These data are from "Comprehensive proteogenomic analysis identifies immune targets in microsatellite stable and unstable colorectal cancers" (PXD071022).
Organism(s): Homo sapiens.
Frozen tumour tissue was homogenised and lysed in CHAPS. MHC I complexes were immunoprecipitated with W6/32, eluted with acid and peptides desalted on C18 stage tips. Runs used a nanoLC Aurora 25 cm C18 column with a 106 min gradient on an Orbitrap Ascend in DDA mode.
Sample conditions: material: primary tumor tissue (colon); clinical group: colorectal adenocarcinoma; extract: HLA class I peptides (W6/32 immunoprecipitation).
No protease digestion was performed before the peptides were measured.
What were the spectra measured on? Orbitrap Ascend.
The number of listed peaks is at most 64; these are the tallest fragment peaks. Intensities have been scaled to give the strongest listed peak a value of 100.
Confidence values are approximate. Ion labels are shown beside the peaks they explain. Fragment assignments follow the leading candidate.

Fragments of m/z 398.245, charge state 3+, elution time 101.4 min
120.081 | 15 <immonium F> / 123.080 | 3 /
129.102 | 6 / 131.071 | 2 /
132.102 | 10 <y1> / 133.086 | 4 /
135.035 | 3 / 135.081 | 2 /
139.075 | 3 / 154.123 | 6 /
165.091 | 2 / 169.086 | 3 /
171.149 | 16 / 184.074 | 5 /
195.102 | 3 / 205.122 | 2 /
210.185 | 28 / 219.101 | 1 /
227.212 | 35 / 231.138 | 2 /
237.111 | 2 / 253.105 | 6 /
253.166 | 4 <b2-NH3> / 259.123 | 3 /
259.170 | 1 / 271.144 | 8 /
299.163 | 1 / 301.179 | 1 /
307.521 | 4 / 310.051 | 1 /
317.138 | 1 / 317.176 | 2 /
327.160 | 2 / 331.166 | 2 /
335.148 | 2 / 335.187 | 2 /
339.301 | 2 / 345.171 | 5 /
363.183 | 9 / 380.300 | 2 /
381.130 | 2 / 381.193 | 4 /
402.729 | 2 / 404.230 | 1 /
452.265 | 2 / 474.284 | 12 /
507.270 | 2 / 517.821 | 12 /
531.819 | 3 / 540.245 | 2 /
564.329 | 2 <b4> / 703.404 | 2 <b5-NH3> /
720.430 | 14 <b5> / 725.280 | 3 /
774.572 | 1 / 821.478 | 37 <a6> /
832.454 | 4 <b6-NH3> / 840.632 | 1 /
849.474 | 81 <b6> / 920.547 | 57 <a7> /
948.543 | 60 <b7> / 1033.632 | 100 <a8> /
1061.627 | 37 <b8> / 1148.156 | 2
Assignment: LRFFREVLL
Estimated confidence: 0.99
Matched intensity: 65% | Protein match: Protein kinase C and casein kinase substrate in neurons protein 2 (PACSIN2, Q9UNF0) | Organism: Homo sapiens | Measured neutral mass: 1191.713 Da | Residues the ladder does not order: L1-F4